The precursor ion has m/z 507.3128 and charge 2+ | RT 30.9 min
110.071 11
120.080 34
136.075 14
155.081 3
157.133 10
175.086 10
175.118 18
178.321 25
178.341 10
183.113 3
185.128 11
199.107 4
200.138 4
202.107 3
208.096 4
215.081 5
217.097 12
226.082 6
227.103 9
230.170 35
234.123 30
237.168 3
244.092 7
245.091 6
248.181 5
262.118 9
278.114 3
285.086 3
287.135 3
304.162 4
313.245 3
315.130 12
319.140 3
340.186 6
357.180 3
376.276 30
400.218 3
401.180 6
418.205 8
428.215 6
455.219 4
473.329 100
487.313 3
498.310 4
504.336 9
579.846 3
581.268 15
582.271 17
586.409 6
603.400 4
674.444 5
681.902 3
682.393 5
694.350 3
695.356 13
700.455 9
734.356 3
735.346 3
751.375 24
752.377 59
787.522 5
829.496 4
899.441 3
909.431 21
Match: IAENLPK[TMT6plex]
Estimated confidence: 98%
Other candidates: -
PTMs: a TMT 6/10/11-plex tag on K7
Formula: C43[13C]4H81N10[15N]O13
Precursor mass error: -0.9 ppm
Explained intensity: 32%
Bonds covered: 5 of 6
Species: Homo sapiens
Precursor neutral mass: 1012.611 Da
Order not fixed by the main ion series: I1-A2
Matched peaks: 473.329 = y2+, 230.170 = whole tag, 376.276 = y1+, 315.130 = internal AEN, 185.128 = b2+, 157.133 = a2+, 700.455 = y4+, 586.409 = y3+, 428.215 = b4+, 829.496 = y5+, 498.310 = parent-H2O++, 400.218 = a4+

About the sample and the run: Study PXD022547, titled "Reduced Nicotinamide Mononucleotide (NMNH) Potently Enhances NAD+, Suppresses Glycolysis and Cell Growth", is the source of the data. Sample: Homo sapiens. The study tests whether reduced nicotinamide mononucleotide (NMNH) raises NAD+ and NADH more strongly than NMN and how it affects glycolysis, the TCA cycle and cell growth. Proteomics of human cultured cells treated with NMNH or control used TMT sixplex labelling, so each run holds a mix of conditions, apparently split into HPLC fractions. The sample: material: cultured cells. Protease for the digest: trypsin. The measurements used Orbitrap Fusion Lumos as the mass spectrometer and HCD for fragmentation.